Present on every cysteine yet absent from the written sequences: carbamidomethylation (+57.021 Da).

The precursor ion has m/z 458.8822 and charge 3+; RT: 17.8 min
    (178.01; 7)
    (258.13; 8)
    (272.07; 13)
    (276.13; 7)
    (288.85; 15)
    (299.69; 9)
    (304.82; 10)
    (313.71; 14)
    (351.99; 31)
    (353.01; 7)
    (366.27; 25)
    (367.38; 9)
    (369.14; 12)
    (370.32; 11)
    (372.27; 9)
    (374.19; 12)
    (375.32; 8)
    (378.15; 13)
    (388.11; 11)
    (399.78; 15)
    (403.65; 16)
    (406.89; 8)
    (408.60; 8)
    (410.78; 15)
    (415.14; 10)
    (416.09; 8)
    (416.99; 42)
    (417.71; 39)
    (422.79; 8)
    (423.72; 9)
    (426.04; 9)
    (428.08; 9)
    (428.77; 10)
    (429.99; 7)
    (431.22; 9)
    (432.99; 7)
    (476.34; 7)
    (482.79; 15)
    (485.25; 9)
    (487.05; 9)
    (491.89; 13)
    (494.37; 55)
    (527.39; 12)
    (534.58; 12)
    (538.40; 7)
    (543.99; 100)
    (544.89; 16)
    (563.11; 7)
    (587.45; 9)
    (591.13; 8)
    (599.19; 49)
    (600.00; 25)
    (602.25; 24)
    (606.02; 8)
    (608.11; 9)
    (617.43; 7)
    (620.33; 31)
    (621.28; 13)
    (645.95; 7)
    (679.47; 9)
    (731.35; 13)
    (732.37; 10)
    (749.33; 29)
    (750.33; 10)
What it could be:
- CQVTHEGSTVEK (prob. 99%)
Elemental formula: C55H91N17O22S | Theoretical neutral mass: 1373.6245 Da | Precursor mass error: +0.2 ppm | Matched intensity: 34% | Backbone bonds with an ion: 7 of 11 | Termini: one end was not made by the enzyme
Assignments:
    (178.01; 7) "?"
    (258.13; 8) "y2-18"
    (272.07; 13) "b2-17"
    (276.13; 7) "y2"
    (288.85; 15) "?"
    (299.69; 9) "?"
    (304.82; 10) "?"
    (313.71; 14) "b5^2+"
    (351.99; 31) "?"
    (353.01; 7) "?"
    (366.27; 25) "?"
    (367.38; 9) "?"
    (369.14; 12) "?"
    (370.32; 11) "?"
    (372.27; 9) "?"
    (374.19; 12) "?"
    (375.32; 8) "?"
    (378.15; 13) "b6^2+"
    (388.11; 11) "b3"
    (399.78; 15) "?"
    (403.65; 16) "?"
    (406.89; 8) "b7^2+"
    (408.60; 8) "?"
    (410.78; 15) "?"
    (415.14; 10) "?"
    (416.09; 8) "?"
    (416.99; 42) "?"
    (417.71; 39) "?"
    (422.79; 8) "?"
    (423.72; 9) "?"
    (426.04; 9) "?"
    (428.08; 9) "?"
    (428.77; 10) "?"
    (429.99; 7) "?"
    (431.22; 9) "?"
    (432.99; 7) "?"
    (476.34; 7) "y4"
    (482.79; 15) "?"
    (485.25; 9) "?"
    (487.05; 9) "?"
    (491.89; 13) "?"
    (494.37; 55) "y9^2+"
    (527.39; 12) "?"
    (534.58; 12) "?"
    (538.40; 7) "?"
    (543.99; 100) "y10^2+"
    (544.89; 16) "?"
    (563.11; 7) "y5"
    (587.45; 9) "?"
    (591.13; 8) "?"
    (599.19; 49) "?"
    (600.00; 25) "?"
    (602.25; 24) "?"
    (606.02; 8) "?"
    (608.11; 9) "y11^2+ or b5-18"
    (617.43; 7) "?"
    (620.33; 31) "y6"
    (621.28; 13) "y6 isotope"
    (645.95; 7) "?"
    (679.47; 9) "?"
    (731.35; 13) "?"
    (732.37; 10) "?"
    (749.33; 29) "y7"
    (750.33; 10) "y7 isotope"

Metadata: Origin (species): Homo sapiens. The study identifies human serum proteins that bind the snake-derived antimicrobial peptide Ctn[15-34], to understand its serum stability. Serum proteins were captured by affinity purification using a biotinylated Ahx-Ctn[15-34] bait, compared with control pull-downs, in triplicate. Experimental condition: material: serum; extract: affinity purification. Digestion: trypsin. Setup: LTQ Orbitrap Velos, CID. Fragment m/z values are accurate only to about 0.5.